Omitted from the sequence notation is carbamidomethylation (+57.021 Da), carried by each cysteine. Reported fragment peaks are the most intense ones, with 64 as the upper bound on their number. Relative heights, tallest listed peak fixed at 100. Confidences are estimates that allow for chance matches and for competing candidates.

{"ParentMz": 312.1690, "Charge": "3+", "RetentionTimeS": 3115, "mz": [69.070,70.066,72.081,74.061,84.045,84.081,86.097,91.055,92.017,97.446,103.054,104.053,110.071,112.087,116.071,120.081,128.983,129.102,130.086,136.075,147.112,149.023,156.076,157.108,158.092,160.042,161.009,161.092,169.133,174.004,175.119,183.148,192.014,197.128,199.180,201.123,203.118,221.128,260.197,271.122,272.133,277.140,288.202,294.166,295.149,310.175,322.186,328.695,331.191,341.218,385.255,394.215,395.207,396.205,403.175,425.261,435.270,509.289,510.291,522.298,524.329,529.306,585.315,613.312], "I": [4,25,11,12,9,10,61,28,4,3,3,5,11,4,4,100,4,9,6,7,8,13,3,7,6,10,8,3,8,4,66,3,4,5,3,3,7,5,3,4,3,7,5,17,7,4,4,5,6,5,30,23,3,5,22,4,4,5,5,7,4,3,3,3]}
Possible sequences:
* FMRDPIR - high, 99%
Modifications: none; Formula: C41H67N13O10S; Theoretical neutral mass: 933.4855 Da; Precursor mass error: -0.3 ppm; Share of listed intensity explained: 54%; Backbone bonds with an ion: 5 of 6; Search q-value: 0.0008; Neutral mass: 933.485 Da
Marked peaks: imm. F at 120.081; y1 at 175.119; imm. L/I at 86.097; y3 at 385.255; imm. P at 70.066; y6^2+ at 394.215; int(MRD) at 403.175; y1-H2O at 157.108; y1-NH3 at 158.092; y2 at 288.202; imm. M at 104.053; y5^2+ at 328.695; imm. R-NH3 at 112.087; int(RD) at 272.133

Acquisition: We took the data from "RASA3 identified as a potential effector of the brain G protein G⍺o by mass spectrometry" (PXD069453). The biological material was derived from Mus musculus. Sample conditions: material: whole brain lysate immunoprecipitate; treatment: anti-Gαo IP, GDP; dose: 100 µM nucleotide; extract: gel plug in-gel tryptic digest. Proteins were proteolysed with trypsin. The measurements used Q Exactive Plus as the mass spectrometer and HCD for fragmentation.